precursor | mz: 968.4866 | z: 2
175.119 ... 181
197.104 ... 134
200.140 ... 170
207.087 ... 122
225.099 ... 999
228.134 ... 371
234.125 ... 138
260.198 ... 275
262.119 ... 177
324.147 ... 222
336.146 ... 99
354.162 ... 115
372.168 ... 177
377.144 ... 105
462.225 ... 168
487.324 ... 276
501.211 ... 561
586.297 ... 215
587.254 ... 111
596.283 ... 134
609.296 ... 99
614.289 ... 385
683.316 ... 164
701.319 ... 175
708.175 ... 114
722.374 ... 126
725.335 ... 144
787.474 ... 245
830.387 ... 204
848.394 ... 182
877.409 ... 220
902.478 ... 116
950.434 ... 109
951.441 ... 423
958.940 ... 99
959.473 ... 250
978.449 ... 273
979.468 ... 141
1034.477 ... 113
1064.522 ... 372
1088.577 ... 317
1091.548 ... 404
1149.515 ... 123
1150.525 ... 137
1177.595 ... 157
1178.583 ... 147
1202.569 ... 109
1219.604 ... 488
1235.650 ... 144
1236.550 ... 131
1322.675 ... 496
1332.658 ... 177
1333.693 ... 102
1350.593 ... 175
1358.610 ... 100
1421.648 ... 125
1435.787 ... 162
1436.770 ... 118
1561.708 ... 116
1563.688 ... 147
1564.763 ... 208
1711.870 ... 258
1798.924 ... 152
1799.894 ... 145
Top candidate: HSFEISFWDSNVNLIK
P(correct): 99%
Modifications: none
Elemental formula: C90H130N22O26
Precursor mass error: +3.1 ppm
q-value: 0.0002
Precursor neutral mass: 1934.959 Da
Fragment assignments: b2 = 225.10, b4 = 501.21, y11 = 1322.68, b5 = 614.29, internal-NL = 228.13, y9 = 1088.58, y4 = 487.32, y2 = 260.20, y14 = 1711.87, prec-H2O++ = 959.47, y7 = 787.47, a5 = 586.30, b7-H2O = 830.39, b7 = 848.39, b3 = 372.17, b11 = 1350.59, b6 = 701.32, internal-NL-CO = 200.14, b6-H2O = 683.32, y12 = 1435.79, y15 = 1798.92, b13 = 1563.69, b12++ = 725.34, y10 = 1235.65, b9 isotope = 1150.53, a2 = 197.10, b5-H2O = 596.28, b10 = 1236.55, b9 = 1149.52, b2-H2O = 207.09, b3-H2O = 354.16, b8 = 1034.48

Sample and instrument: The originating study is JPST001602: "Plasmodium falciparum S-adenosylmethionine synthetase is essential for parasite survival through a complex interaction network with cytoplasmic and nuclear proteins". The sample: organism: Plasmodium falciparum; strain: NF54; extract: streptavidin pull-down of biotinylated proteins; method: nanoLC-MS/MS Orbitrap Exploris 480 DDA positive mode. Protein digestion was performed with trypsin. The method of fragmentation was HCD.